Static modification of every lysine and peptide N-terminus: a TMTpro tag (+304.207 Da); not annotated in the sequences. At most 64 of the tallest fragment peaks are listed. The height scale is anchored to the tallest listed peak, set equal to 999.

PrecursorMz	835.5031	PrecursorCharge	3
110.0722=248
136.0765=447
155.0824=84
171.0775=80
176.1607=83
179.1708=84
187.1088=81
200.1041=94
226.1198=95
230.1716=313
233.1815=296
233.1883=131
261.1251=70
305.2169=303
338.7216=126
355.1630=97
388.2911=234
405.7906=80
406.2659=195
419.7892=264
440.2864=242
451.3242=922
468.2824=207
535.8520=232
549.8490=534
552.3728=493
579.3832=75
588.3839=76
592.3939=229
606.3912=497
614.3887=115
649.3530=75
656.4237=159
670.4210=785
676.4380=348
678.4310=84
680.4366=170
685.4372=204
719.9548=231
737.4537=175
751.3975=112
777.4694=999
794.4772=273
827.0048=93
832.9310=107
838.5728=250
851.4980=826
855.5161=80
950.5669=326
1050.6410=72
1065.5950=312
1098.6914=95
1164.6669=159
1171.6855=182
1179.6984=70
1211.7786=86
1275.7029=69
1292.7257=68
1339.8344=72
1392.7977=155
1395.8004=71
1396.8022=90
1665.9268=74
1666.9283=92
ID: RTNIIPVIEDARHPHK (probable, 90%)
Modifications: only the fixed ones
Chemical formula: C99[13C]14H188N30[15N]4O29
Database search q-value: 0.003
Measured neutral mass: 2503.487 Da
Peak labels: Imm-H = 110.0722, intact tag = 305.2169, y1 = 451.3242, b7 2+ = 549.8490, y2 = 588.3839, b8 2+ = 606.3912, y3 = 685.4372, b7 = 1098.6914, y7 = 1164.6669, b8 = 1211.7786, y8-H2O = 1275.7029

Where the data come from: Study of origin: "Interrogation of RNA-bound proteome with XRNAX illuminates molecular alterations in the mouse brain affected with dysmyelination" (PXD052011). Sample: Mus musculus. Recorded for this sample: material: whole brain. Digestion was done with trypsin. Fragment spectra were generated by HCD and measured on Q Exactive HF-X.